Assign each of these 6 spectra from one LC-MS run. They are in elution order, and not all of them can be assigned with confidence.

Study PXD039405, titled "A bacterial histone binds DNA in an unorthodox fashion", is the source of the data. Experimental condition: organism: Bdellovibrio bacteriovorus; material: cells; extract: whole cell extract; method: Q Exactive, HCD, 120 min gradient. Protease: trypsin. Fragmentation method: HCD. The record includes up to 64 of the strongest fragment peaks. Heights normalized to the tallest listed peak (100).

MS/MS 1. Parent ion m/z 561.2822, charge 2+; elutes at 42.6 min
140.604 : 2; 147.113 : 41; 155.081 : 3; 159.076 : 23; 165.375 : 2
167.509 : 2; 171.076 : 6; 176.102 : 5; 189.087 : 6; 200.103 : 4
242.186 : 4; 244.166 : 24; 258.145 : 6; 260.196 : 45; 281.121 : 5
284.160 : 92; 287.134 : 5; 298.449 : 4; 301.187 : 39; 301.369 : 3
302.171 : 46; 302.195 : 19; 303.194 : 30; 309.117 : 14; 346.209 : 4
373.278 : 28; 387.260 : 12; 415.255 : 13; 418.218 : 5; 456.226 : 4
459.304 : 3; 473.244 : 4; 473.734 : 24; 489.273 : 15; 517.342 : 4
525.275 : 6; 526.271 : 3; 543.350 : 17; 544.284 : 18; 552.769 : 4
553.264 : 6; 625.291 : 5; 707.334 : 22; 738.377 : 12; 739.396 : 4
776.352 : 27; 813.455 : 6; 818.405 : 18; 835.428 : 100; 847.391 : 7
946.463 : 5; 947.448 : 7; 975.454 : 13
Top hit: SAQPLAADAQK + a sodium ion in place of a proton (+21.982 Da) (site open) [strong]
Peaks accounted for:
140.604 : 2 (?); 147.113 : 41 (y1); 155.081 : 3 (?); 159.076 : 23 (b2); 165.375 : 2 (?)
167.509 : 2 (?); 171.076 : 6 (?); 176.102 : 5 (?); 189.087 : 6 (?); 200.103 : 4 (?)
242.186 : 4 (?); 244.166 : 24 (?); 258.145 : 6 (y2-17); 260.196 : 45 (?); 281.121 : 5 (?)
284.160 : 92 (?); 287.134 : 5 (b3); 298.449 : 4 (?); 301.187 : 39 (?); 301.369 : 3 (?)
302.171 : 46 (?); 302.195 : 19 (?); 303.194 : 30 (?); 309.117 : 14 (?); 346.209 : 4 (y3)
373.278 : 28 (?); 387.260 : 12 (?); 415.255 : 13 (?); 418.218 : 5 (y8^2); 456.226 : 4 (?)
459.304 : 3 (?); 473.244 : 4 (y9-18^2); 473.734 : 24 (y9-17^2); 489.273 : 15 (?); 517.342 : 4 (?)
525.275 : 6 (?); 526.271 : 3 (?); 543.350 : 17 (?); 544.284 : 18 (?); 552.769 : 4 (p-17^2)
553.264 : 6 (?); 625.291 : 5 (y6); 707.334 : 22 (?); 738.377 : 12 (y7); 739.396 : 4 (?)
776.352 : 27 (b8); 813.455 : 6 (?); 818.405 : 18 (y8-17); 835.428 : 100 (y8); 847.391 : 7 (b9)
946.463 : 5 (y9-17); 947.448 : 7 (?); 975.454 : 13 (b10)

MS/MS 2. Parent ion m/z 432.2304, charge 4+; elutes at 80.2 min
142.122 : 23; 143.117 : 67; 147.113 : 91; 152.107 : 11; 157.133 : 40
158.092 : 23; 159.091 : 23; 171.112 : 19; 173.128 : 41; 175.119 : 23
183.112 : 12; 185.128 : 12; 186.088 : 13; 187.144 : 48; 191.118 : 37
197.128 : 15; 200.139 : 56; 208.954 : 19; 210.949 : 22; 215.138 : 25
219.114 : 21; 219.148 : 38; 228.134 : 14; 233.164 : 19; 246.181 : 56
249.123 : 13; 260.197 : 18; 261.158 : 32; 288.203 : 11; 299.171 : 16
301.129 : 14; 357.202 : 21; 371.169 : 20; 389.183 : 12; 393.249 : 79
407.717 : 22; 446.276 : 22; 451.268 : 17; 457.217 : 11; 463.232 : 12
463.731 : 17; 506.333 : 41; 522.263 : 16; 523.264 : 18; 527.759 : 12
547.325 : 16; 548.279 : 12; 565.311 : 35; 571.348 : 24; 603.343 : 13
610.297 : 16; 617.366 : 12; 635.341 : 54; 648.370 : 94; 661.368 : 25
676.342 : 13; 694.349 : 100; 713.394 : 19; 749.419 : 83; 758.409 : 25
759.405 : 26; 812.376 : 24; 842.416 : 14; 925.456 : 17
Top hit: FATHKQEFTELFVK as its M+1 isotope [very strong]
Bond coverage: 7 of 13; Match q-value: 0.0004
Peaks accounted for:
142.122 : 23 (?); 143.117 : 67 (?); 147.113 : 91 (y1); 152.107 : 11 (?); 157.133 : 40 (?)
158.092 : 23 (?); 159.091 : 23 (?); 171.112 : 19 (?); 173.128 : 41 (?); 175.119 : 23 (?)
183.112 : 12 (?); 185.128 : 12 (?); 186.088 : 13 (?); 187.144 : 48 (?); 191.118 : 37 (a2)
197.128 : 15 (y3^2); 200.139 : 56 (?); 208.954 : 19 (?); 210.949 : 22 (?); 215.138 : 25 (?)
219.114 : 21 (b2); 219.148 : 38 (?); 228.134 : 14 (?); 233.164 : 19 (?); 246.181 : 56 (y2)
249.123 : 13 (?); 260.197 : 18 (?); 261.158 : 32 (?); 288.203 : 11 (?); 299.171 : 16 (?)
301.129 : 14 (?); 357.202 : 21 (?); 371.169 : 20 (?); 389.183 : 12 (?); 393.249 : 79 (y3)
407.717 : 22 (?); 446.276 : 22 (?); 451.268 : 17 (?); 457.217 : 11 (b4); 463.232 : 12 (?)
463.731 : 17 (?); 506.333 : 41 (y4); 522.263 : 16 (?); 523.264 : 18 (internal HKQE); 527.759 : 12 (?)
547.325 : 16 (?); 548.279 : 12 (?); 565.311 : 35 (?); 571.348 : 24 (?); 603.343 : 13 (?)
610.297 : 16 (?); 617.366 : 12 (y5-18); 635.341 : 54 (?); 648.370 : 94 (?); 661.368 : 25 (?)
676.342 : 13 (?); 694.349 : 100 (?); 713.394 : 19 (?); 749.419 : 83 (?); 758.409 : 25 (?)
759.405 : 26 (?); 812.376 : 24 (?); 842.416 : 14 (b7); 925.456 : 17 (?)

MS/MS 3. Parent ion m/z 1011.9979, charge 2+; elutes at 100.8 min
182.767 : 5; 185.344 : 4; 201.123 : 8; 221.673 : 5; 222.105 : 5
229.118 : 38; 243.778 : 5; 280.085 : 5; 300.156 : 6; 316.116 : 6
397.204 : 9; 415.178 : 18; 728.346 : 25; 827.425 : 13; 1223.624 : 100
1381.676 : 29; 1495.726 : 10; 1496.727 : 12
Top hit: VEADLNGTPIE(cam)VETTSYK [moderate]
Peaks accounted for:
182.767 : 5 (?); 185.344 : 4 (?); 201.123 : 8 (a2); 221.673 : 5 (?); 222.105 : 5 (?)
229.118 : 38 (b2); 243.778 : 5 (?); 280.085 : 5 (?); 300.156 : 6 (b3); 316.116 : 6 (internal EAD)
397.204 : 9 (y3); 415.178 : 18 (b4); 728.346 : 25 (y6); 827.425 : 13 (y7); 1223.624 : 100 (y10)
1381.676 : 29 (y12); 1495.726 : 10 (y13); 1496.727 : 12 (y13 iso1)

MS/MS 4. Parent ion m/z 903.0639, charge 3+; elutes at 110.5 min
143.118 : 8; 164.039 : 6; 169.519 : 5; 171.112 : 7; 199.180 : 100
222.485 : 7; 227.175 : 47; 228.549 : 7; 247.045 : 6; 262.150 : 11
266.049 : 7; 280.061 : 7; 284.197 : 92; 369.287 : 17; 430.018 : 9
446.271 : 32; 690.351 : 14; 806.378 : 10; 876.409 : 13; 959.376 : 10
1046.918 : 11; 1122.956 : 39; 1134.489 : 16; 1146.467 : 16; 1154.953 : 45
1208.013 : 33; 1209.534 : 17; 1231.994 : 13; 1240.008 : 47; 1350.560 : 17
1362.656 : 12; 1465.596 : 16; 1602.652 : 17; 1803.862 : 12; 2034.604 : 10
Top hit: LLGLSEDDM(ox)LHDTDEEADEDALSR as its M+2 isotope [very strong]
Bond coverage: 12 of 23; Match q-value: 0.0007
Peaks accounted for:
143.118 : 8 (internal LG-28); 164.039 : 6 (?); 169.519 : 5 (?); 171.112 : 7 (internal LG); 199.180 : 100 (a2)
222.485 : 7 (?); 227.175 : 47 (b2); 228.549 : 7 (?); 247.045 : 6 (?); 262.150 : 11 (y2)
266.049 : 7 (?); 280.061 : 7 (?); 284.197 : 92 (b3); 369.287 : 17 (?); 430.018 : 9 (?)
446.271 : 32 (y4); 690.351 : 14 (y6); 806.378 : 10 (?); 876.409 : 13 (y8); 959.376 : 10 (?)
1046.918 : 11 (y18^2); 1122.956 : 39 (y20-64^2); 1134.489 : 16 (y10); 1146.467 : 16 (?); 1154.953 : 45 (y20^2)
1208.013 : 33 (y22-64^2); 1209.534 : 17 (?); 1231.994 : 13 (?); 1240.008 : 47 (y22^2); 1350.560 : 17 (y12)
1362.656 : 12 (?); 1465.596 : 16 (y13); 1602.652 : 17 (y14); 1803.862 : 12 (?); 2034.604 : 10 (?)

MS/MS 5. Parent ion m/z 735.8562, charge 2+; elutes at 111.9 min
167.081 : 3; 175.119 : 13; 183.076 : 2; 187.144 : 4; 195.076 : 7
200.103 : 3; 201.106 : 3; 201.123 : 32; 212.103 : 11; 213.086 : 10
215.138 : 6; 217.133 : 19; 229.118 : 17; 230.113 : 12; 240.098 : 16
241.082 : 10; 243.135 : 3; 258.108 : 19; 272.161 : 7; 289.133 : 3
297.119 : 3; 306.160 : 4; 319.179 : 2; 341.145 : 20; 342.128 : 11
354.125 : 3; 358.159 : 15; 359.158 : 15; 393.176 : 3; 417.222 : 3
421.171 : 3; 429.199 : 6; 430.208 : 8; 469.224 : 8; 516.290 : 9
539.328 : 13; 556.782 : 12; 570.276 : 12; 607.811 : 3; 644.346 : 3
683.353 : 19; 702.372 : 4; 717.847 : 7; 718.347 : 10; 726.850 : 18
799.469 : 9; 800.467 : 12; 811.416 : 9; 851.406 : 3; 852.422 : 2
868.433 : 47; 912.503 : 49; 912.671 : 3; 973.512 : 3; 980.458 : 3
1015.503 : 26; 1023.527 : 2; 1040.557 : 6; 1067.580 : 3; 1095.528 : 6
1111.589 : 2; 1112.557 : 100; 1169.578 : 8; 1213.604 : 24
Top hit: QETPFGQLTYMR [very strong]
Bond coverage: 10 of 11; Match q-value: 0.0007
Peaks accounted for:
167.081 : 3 (?); 175.119 : 13 (y1); 183.076 : 2 (?); 187.144 : 4 (internal LT-28); 195.076 : 7 (?)
200.103 : 3 (?); 201.106 : 3 (?); 201.123 : 32 (?); 212.103 : 11 (?); 213.086 : 10 (?)
215.138 : 6 (internal LT); 217.133 : 19 (?); 229.118 : 17 (?); 230.113 : 12 (a2); 240.098 : 16 (b2-18)
241.082 : 10 (b2-17); 243.135 : 3 (?); 258.108 : 19 (b2); 272.161 : 7 (?); 289.133 : 3 (y2-17)
297.119 : 3 (?); 306.160 : 4 (y2); 319.179 : 2 (?); 341.145 : 20 (b3-18); 342.128 : 11 (b3-17)
354.125 : 3 (?); 358.159 : 15 (?); 359.158 : 15 (b3); 393.176 : 3 (?); 417.222 : 3 (?)
421.171 : 3 (?); 429.199 : 6 (?); 430.208 : 8 (internal PFGQ); 469.224 : 8 (y3); 516.290 : 9 (?)
539.328 : 13 (?); 556.782 : 12 (y9^2); 570.276 : 12 (y4); 607.811 : 3 (?); 644.346 : 3 (?)
683.353 : 19 (y5); 702.372 : 4 (?); 717.847 : 7 (?); 718.347 : 10 (?); 726.850 : 18 (p-18^2)
799.469 : 9 (?); 800.467 : 12 (?); 811.416 : 9 (y6); 851.406 : 3 (y7-17); 852.422 : 2 (?)
868.433 : 47 (y7); 912.503 : 49 (?); 912.671 : 3 (?); 973.512 : 3 (?); 980.458 : 3 (?)
1015.503 : 26 (y8); 1023.527 : 2 (?); 1040.557 : 6 (?); 1067.580 : 3 (?); 1095.528 : 6 (y9-17)
1111.589 : 2 (?); 1112.557 : 100 (y9); 1169.578 : 8 (?); 1213.604 : 24 (y10)

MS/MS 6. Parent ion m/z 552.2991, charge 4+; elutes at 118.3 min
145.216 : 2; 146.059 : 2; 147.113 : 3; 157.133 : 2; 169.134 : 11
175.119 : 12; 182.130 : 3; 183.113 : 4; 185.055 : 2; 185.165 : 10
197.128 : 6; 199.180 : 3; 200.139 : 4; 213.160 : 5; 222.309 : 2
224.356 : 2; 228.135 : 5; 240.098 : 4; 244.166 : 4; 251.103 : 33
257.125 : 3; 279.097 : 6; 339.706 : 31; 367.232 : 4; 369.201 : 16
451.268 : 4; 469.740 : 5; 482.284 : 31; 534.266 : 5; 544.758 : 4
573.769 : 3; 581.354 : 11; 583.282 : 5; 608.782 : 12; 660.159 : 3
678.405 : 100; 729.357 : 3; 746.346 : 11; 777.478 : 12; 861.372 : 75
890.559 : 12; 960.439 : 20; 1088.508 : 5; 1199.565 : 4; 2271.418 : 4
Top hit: DYVRPDDVQQVLVPVLGHR as its M+1 isotope [very strong]
Bond coverage: 14 of 18; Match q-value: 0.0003
Peaks accounted for:
145.216 : 2 (?); 146.059 : 2 (?); 147.113 : 3 (?); 157.133 : 2 (?); 169.134 : 11 (internal VP-28)
175.119 : 12 (y1); 182.130 : 3 (?); 183.113 : 4 (?); 185.055 : 2 (?); 185.165 : 10 (internal VL-28)
197.128 : 6 (internal VP); 199.180 : 3 (?); 200.139 : 4 (internal VQ-28); 213.160 : 5 (internal VL); 222.309 : 2 (?)
224.356 : 2 (?); 228.135 : 5 (internal VQ); 240.098 : 4 (?); 244.166 : 4 (?); 251.103 : 33 (a2)
257.125 : 3 (internal QQ); 279.097 : 6 (b2); 339.706 : 31 (y6^2); 367.232 : 4 (internal PVLG); 369.201 : 16 (y3)
451.268 : 4 (?); 469.740 : 5 (?); 482.284 : 31 (y4); 534.266 : 5 (b4); 544.758 : 4 (b9^2)
573.769 : 3 (?); 581.354 : 11 (y5); 583.282 : 5 (?); 608.782 : 12 (b10^2); 660.159 : 3 (?)
678.405 : 100 (y6); 729.357 : 3 (?); 746.346 : 11 (b6); 777.478 : 12 (y7); 861.372 : 75 (b7)
890.559 : 12 (y8); 960.439 : 20 (b8); 1088.508 : 5 (b9); 1199.565 : 4 (?); 2271.418 : 4 (?)